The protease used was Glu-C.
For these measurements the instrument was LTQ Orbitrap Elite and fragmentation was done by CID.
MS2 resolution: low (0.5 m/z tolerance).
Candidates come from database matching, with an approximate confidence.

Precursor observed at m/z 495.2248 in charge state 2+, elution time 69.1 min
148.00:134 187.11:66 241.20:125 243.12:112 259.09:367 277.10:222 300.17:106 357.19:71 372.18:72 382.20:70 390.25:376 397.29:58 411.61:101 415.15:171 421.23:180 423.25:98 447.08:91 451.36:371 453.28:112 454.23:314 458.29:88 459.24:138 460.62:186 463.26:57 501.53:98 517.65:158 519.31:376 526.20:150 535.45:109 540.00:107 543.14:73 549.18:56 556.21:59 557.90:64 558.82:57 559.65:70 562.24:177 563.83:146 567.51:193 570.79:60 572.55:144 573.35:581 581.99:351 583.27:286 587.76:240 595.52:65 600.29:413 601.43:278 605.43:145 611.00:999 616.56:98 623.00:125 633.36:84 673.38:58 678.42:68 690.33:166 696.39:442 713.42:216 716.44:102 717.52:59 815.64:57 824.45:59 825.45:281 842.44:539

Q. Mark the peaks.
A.
- y1, 148.00
- b2, 187.11
- y2-H2O, 259.09
- y2, 277.10
- b3, 300.17
- b4, 357.19
- y3-H2O, 372.18
- y3, 390.25
- b5-H2O, 453.28
- b5-NH3, 454.23
- y4, 519.31
- b6-NH3, 583.27
- b6, 600.29
- y5, 633.36
- y6-NH3, 673.38
- y6, 690.33
- b7-NH3, 696.39
- b7, 713.42
- b8-H2O, 824.45
- b8-NH3, 825.45
- b8, 842.44

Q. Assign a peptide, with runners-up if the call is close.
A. GELGNEIEE (confident)